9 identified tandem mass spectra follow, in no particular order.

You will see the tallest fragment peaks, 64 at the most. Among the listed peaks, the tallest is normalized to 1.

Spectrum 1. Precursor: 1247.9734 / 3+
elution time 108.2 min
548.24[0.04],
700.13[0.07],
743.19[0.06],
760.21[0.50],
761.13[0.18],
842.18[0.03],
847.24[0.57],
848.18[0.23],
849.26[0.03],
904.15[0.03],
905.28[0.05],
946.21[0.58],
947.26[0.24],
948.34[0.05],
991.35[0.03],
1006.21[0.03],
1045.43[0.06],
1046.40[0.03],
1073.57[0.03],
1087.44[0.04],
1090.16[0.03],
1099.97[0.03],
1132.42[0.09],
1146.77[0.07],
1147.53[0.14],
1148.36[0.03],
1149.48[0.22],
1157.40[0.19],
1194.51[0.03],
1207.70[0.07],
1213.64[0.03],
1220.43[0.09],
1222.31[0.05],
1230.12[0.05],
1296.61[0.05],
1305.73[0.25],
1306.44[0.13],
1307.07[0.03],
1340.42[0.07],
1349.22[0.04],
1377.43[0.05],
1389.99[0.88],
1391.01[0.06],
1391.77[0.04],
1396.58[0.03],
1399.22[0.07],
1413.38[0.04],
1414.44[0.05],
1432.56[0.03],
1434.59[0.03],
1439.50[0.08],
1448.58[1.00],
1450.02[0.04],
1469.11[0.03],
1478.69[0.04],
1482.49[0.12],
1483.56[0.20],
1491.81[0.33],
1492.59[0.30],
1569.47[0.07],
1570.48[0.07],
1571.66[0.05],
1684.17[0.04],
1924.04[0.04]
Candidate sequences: {"[TMT6plex]-DELLGFTDQSFSPEDAESLSVLSVVSPDTAK[TMT6plex]": "90%"}
Bonds covered: 11 of 30
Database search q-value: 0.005
Ion assignments: 548.24 [y3], 700.13 [b4], 743.19 [y5-17], 760.21 [y5], 761.13 [y5 isotope], 847.24 [y6], 848.18 [y6 isotope], 904.15 [b6], 946.21 [y7], 947.26 [y7 isotope], 991.35 [b16^2+], 1045.43 [y8], 1046.40 [y8 isotope], 1132.42 [y9], 1147.53 [b19-17^2+ or b19-18^2+], 1220.43 [a9], 1296.61 [b22-18^2+], 1305.73 [b22^2+], 1389.99 [b24-18^2+], 1439.50 [b25-18^2+ or b25-17^2+], 1448.58 [b25^2+], 1482.49 [b11], 1491.81 [b26^2+], 1569.47 [b12], 1570.48 [b12 isotope]

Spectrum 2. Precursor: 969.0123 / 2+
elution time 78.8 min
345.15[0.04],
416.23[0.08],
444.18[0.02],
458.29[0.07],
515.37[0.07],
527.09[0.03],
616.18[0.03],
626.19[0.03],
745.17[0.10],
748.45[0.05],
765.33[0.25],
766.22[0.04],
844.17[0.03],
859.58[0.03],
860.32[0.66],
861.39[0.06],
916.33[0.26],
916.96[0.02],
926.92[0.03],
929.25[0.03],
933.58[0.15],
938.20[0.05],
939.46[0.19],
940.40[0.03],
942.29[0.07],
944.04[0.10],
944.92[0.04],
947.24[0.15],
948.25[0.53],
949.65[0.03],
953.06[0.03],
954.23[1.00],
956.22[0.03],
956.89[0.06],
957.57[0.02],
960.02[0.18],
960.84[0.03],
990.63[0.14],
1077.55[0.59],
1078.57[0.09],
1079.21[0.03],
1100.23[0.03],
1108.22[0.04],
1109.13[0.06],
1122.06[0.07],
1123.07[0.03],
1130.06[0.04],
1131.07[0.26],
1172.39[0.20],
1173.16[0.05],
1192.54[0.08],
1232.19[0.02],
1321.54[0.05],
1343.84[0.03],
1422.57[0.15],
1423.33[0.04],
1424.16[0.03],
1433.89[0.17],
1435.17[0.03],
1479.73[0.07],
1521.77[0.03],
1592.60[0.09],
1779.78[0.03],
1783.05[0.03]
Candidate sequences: {"[TMT6plex]-DAVTEDSPQPPLPSVR": "99%"}
Bonds covered: 9 of 15
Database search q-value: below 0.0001
Ion assignments: 345.15 [b1], 416.23 [b2], 458.29 [y4], 515.37 [b3], 616.18 [b4], 745.17 [b5], 748.45 [y7-17], 765.33 [y7], 766.22 [y7 isotope], 860.32 [b6], 861.39 [b6 isotope], 929.25 [b7-18], 947.24 [b7], 960.02 [precursor-18^2+], 990.63 [y9], 1077.55 [y10], 1078.57 [y10 isotope], 1172.39 [b9], 1192.54 [y11], 1321.54 [y12], 1422.57 [y13], 1479.73 [b12], 1521.77 [y14], 1592.60 [y15]

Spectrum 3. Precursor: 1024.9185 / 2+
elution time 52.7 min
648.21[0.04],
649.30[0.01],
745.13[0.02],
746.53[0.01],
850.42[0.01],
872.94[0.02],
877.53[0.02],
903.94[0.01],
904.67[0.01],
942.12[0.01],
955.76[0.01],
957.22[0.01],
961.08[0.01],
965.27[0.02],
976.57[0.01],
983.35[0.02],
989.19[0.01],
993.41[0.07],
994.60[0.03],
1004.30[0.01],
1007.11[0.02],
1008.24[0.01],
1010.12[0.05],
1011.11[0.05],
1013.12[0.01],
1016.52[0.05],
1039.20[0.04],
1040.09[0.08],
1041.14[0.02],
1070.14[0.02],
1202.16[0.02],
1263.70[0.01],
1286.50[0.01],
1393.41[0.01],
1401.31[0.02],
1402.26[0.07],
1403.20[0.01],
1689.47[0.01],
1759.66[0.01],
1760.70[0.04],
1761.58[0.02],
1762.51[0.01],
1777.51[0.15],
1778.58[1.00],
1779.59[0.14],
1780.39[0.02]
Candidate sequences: {"[TMT6plex]-MTSC[Carbamidomethyl]TNDSC[Carbamidomethyl]DFNDPR": "90%"}
Bonds covered: 3 of 14
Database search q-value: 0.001
Ion assignments: 648.21 [y5], 649.30 [y5 isotope], 1010.12 [y8], 1039.20 [b7], 1401.31 [b10], 1760.70 [b13-17], 1761.58 [b13-17 isotope], 1777.51 [b13]

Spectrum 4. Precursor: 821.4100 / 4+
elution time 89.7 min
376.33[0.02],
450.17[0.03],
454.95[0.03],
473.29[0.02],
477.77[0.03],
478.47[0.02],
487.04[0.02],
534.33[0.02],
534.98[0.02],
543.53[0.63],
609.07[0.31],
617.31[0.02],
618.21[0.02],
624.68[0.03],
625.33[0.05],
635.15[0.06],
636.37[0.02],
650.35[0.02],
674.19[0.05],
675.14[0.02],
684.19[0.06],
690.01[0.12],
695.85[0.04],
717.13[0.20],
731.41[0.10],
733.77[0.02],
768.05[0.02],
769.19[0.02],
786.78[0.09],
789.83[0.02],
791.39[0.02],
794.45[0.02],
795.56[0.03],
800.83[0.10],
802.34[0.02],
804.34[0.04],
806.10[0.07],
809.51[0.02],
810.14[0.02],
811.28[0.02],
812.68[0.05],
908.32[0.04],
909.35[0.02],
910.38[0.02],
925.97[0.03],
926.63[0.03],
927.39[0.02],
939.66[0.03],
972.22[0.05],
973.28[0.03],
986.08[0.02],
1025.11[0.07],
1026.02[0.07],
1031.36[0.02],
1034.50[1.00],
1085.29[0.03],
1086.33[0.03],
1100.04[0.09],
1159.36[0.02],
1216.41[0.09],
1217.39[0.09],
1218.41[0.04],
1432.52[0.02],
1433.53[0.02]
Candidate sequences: {"[TMT6plex]-ESLDPSNLMPPPNQTPSPDQPFTLSTSR": "90%"}
Bonds covered: 8 of 27
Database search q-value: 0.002
Ion assignments: 450.17 [y4], 543.53 [b8^2+], 609.07 [b9^2+], 624.68 [y11^2+], 674.19 [b4], 675.14 [b4 isotope], 717.13 [y13^2+], 908.32 [y8], 909.35 [y8 isotope], 925.97 [b15^2+], 972.22 [b7], 973.28 [b7 isotope], 1034.50 [y19^2+], 1085.29 [b8], 1216.41 [b9]

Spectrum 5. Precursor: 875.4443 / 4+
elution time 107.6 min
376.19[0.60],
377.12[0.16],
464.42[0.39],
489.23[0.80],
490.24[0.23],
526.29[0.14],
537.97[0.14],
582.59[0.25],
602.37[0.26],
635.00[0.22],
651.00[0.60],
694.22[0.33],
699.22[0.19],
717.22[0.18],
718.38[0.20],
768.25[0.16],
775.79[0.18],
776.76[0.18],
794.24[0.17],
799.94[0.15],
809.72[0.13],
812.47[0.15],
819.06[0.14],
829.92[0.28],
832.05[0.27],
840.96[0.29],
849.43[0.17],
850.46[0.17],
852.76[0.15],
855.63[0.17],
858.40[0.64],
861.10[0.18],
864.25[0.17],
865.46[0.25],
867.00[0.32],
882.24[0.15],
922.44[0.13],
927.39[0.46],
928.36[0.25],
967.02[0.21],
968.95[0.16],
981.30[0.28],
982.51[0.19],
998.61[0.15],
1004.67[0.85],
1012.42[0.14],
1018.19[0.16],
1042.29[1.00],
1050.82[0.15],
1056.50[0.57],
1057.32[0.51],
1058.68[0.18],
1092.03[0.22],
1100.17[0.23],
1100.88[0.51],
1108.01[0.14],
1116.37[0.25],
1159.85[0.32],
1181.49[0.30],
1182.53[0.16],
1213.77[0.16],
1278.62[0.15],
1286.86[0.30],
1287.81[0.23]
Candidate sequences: {"[TMT6plex]-FSSPSFVSISNDC[Carbamidomethyl]YQYSPEFPLDILK[TMT6plex]": "99%"}
Bonds covered: 9 of 25
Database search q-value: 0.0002
Ion assignments: 376.19 [y1], 464.42 [y6^2+], 489.23 [y2], 490.24 [y2 isotope], 537.97 [y7^2+], 602.37 [y3], 651.00 [y9^2+], 694.22 [y10^2+], 717.22 [y4 or b5-18], 775.79 [y11^2+], 812.47 [y5-18], 927.39 [y6], 928.36 [y6 isotope], 1056.50 [b16^2+], 1100.17 [b17^2+], 1159.85 [y17^2+], 1181.49 [b9], 1182.53 [b9 isotope], 1286.86 [b20^2+]

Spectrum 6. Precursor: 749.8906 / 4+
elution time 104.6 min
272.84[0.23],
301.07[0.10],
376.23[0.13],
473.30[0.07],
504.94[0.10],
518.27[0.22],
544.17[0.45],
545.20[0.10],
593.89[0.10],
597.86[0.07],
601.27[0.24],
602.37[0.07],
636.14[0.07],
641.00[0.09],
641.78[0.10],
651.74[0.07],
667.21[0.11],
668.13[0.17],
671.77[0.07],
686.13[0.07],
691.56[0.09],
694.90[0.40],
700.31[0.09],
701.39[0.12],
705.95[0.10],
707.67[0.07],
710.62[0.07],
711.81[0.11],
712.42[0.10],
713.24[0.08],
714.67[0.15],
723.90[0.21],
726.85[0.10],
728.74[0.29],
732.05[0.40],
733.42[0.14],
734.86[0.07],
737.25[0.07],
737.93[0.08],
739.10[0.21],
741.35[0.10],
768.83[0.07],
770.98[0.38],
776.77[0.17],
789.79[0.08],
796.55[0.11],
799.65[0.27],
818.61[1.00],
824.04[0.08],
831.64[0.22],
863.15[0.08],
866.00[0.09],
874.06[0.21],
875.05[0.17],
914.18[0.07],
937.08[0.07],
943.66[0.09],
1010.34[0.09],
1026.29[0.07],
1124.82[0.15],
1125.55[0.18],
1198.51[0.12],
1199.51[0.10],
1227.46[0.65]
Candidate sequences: {"[TMT6plex]-LVQSFAVVLFEC[Carbamidomethyl]HQMDDFGPAK[TMT6plex]": "90%"}
Bonds covered: 6 of 21
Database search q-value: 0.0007
Ion assignments: 272.84 [y3^2+], 301.07 [y4^2+], 376.23 [y1], 544.17 [y3], 545.20 [y3 isotope], 601.27 [y4], 602.37 [y4 isotope], 732.05 [b11^2+], 1010.34 [b15^2+], 1124.82 [b17^2+], 1198.51 [b18^2+], 1227.46 [b19^2+]

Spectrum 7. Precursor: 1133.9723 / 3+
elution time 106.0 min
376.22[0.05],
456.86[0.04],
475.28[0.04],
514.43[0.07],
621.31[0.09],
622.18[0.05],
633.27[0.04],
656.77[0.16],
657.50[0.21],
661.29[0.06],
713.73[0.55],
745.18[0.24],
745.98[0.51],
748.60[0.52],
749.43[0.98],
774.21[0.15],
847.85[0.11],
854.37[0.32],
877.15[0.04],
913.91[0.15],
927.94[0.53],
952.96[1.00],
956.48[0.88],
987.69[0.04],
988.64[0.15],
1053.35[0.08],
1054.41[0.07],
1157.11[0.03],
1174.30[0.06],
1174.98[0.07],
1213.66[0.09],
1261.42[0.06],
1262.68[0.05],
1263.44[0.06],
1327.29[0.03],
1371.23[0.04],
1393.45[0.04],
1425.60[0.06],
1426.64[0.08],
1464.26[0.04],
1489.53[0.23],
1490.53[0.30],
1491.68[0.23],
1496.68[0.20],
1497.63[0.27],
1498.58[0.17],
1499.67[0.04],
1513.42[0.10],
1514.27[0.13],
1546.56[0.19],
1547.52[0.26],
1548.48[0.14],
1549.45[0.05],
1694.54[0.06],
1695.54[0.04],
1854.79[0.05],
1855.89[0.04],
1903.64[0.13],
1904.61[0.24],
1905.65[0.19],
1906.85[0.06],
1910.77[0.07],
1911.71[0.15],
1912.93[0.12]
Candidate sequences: {"[TMT6plex]-K[TMT6plex]PLDDTLALAPLFGPPLESAFDEQK[TMT6plex]": "99%"}
Bonds covered: 12 of 24
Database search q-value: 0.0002
Ion assignments: 376.22 [y1], 456.86 [b4^2+], 514.43 [b5^2+], 621.31 [b7^2+], 633.27 [y3], 656.77 [b8^2+], 713.73 [b9^2+], 745.18 [y11^2+], 749.43 [b10^2+], 774.21 [y12^2+], 847.85 [y13^2+], 854.37 [b12^2+], 877.15 [y5-18], 927.94 [b13^2+], 952.96 [y15^2+], 956.48 [b14^2+], 987.69 [y16^2+], 1053.35 [y7], 1174.30 [b18^2+], 1213.66 [a7], 1425.60 [b9], 1489.53 [y11], 1496.68 [b10], 1546.56 [y12], 1903.64 [y15], 1910.77 [b14]

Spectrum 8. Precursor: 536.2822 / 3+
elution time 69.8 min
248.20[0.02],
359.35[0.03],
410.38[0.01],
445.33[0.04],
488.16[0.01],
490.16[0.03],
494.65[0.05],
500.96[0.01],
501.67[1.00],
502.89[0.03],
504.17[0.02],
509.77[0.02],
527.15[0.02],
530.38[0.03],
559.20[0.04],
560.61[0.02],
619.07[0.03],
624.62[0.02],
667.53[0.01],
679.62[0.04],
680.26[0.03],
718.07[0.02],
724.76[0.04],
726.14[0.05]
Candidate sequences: {"[TMT6plex]-STETGLAVEMPSR": "90%"}
Bonds covered: 4 of 12
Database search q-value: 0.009
Ion assignments: 445.33 [b7^2+], 490.16 [y4], 494.65 [b8^2+], 559.20 [b9^2+], 619.07 [y5], 624.62 [b10^2+]

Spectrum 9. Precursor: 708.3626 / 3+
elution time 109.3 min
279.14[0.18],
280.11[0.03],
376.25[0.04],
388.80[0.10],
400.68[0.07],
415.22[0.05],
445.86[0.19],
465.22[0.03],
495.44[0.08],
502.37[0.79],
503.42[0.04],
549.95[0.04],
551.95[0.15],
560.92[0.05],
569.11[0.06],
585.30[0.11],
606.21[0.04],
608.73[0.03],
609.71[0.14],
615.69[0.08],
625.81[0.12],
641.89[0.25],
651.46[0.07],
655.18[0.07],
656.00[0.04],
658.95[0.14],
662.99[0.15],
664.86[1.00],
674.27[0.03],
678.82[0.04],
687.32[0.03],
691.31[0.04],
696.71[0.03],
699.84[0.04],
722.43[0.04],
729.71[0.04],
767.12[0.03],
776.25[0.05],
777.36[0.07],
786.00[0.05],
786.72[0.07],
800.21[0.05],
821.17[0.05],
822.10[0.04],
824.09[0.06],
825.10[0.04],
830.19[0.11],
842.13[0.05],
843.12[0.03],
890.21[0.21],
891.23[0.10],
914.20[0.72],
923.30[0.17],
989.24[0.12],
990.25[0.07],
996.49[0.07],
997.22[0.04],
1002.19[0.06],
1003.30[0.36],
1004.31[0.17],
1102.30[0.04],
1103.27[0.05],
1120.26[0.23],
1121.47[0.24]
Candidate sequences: {"[TMT6plex]-DGNFLNIPQQSQSWFL": "90%"}
Bonds covered: 7 of 15
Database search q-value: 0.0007
Ion assignments: 279.14 [y2], 465.22 [y3], 502.37 [b7^2+], 551.95 [y4], 662.99 [b4 or y5-17], 678.82 [b10^2+], 767.12 [y6], 776.25 [b5], 830.19 [b13^2+], 890.21 [b6], 891.23 [b6 isotope], 914.20 [b14-18^2+], 923.30 [b14^2+], 1003.30 [b7], 1004.31 [b7 isotope], 1120.26 [y9]

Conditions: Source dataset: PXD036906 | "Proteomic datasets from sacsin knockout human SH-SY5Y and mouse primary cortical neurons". The biological material was derived from Mus musculus. The enzyme used for digestion was trypsin. Fragmentation mode: CID. Expect fragment mass errors of up to 0.5 m/z.